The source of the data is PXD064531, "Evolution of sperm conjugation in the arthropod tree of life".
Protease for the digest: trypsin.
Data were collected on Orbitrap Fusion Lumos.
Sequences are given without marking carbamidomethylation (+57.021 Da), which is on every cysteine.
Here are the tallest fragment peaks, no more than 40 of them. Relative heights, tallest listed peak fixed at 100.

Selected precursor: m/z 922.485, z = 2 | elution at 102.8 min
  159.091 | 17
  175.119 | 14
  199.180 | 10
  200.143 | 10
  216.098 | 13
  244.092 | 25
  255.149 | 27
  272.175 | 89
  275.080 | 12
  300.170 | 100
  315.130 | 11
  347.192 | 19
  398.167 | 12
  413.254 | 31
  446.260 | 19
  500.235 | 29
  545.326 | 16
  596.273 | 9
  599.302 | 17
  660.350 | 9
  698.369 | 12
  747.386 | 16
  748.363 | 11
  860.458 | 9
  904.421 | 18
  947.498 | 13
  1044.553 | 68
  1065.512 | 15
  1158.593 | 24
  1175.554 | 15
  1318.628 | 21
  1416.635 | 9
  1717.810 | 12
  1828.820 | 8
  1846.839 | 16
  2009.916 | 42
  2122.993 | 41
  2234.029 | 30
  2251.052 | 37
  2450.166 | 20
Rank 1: WLLLCNPSLSDVVAEK
Certainty: confident, 99%
Alternative assignments: none
Formula: C83H134N20O25S; Intensity explained: 54%; Backbone bonds with an ion: 11 of 15; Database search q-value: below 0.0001
Ions assigned: 159.091 is immonium W, 272.175 is a_2, 275.080 is CN internal, 300.170 is b_2, 347.192 is y_3, 413.254 is b_3, 446.260 is y_4, 500.235 is PSLSD internal, 545.326 is y_5, 599.302 is PSLSDV internal, 660.350 is y_6, 747.386 is y_7, 947.498 is y_9, 1044.553 is y_10, 1158.593 is y_11, 1318.628 is y_12